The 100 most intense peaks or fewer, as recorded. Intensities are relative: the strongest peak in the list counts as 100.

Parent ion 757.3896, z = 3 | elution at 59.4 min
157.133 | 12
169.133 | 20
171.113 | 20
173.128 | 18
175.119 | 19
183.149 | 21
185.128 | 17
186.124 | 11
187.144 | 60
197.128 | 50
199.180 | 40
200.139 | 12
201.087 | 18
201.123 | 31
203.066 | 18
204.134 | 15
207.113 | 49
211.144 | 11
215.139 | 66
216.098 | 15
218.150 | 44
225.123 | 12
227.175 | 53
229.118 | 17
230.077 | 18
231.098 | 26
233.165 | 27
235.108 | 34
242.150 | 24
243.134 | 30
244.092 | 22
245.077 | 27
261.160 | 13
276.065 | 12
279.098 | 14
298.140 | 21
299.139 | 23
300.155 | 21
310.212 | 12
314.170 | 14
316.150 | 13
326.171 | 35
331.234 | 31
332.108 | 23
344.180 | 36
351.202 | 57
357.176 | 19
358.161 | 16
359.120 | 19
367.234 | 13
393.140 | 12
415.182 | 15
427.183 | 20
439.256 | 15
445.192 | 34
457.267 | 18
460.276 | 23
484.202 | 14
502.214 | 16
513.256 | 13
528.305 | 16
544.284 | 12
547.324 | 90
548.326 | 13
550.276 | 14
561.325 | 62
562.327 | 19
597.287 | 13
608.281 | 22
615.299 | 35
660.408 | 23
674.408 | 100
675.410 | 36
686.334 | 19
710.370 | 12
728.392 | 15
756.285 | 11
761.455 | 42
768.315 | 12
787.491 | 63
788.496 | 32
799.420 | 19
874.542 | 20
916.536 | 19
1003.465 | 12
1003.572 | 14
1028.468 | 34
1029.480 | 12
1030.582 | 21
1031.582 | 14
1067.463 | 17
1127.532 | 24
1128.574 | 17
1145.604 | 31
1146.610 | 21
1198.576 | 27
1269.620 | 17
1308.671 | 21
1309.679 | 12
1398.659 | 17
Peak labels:
| m/z | ion |
|---|---|
| 218.15 | y(2) +AK |
| 331.23 | y(3) +I |
| 460.28 | y(4) +E |
| 561.33 | y(5) +T |
| 674.41 | y(6) +I |
| 787.49 | y(7) +I |
| 916.54 | y(8) +E |
| 1030.58 | y(9) +N |
| 1145.60 | y(10) +D |
| 1308.67 | y(11) +Y |
| 201.12 | b(2) +LS |
| 316.15 | b(3) +D |
| 445.19 | b(4) +E |
| 615.30 | b(6) +LG |
| 799.42 | b(8) +IA |
| 200.14 | y(2)-H2O |
| 1128.57 | y(10)-NH3 |
| 298.14 | b(3)-H2O |
| 427.18 | b(4)-H2O |
| 597.29 | b(6)-H2O |
| 710.37 | b(7)-H2O |
| 173.13 | a(2) |
| 242.15 | internal GIA |
| 300.16 | internal ELG |
| 314.17 | internal EIA |
| 326.17 | internal ITE-H2O |
| 332.11 | internal SDE |
| 344.18 | internal ITE |
| 357.18 | internal NEI |
| 358.16 | internal DEL |
| 359.12 | internal DNE |
| 393.14 | internal YDN |
| 415.18 | internal DELG |
| 457.27 | internal EIIT |
| 562.33 | y(5) 13C |
| 675.41 | y(6) 13C |
| 788.50 | y(7) 13C |
| 1031.58 | y(9) 13C |
| 1146.61 | y(10) 13C |
| 1309.68 | y(11) 13C |
Candidates, best first:
* LSDELGIAYYDNEIITEIAK | 98%
Modified residues: none; Formula: C102H160N22O36; Error: +4.6 ppm; Precursor neutral mass: 2269.147 Da; Order taken from the database: L1-S2, L5-G6, I7-A8, A19-K20
Another precursor seems to contribute: LFGESHIEDVAAELTLPVFGK (3+, m/z 758.07): y(2) 204.13, b(2) 261.16, y(3) 351.20, y(5) 547.32, y(6) 660.41, y(7) 761.46, y(8) 874.54, b(9) 1028.47, b(10) 1127.53, b(11) 1198.58, b(13) 1398.66

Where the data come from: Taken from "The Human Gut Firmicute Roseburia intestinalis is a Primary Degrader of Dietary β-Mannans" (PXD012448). Source organism: Roseburia intestinalis L1-82. Experimental condition: strain: L1-82; genome: PRJNA30005; medium: YCFA with 0.5% glucose; time: mid-exponential phase. Proteins were cut into peptides with trypsin. These are HCD spectra acquired on Q Exactive.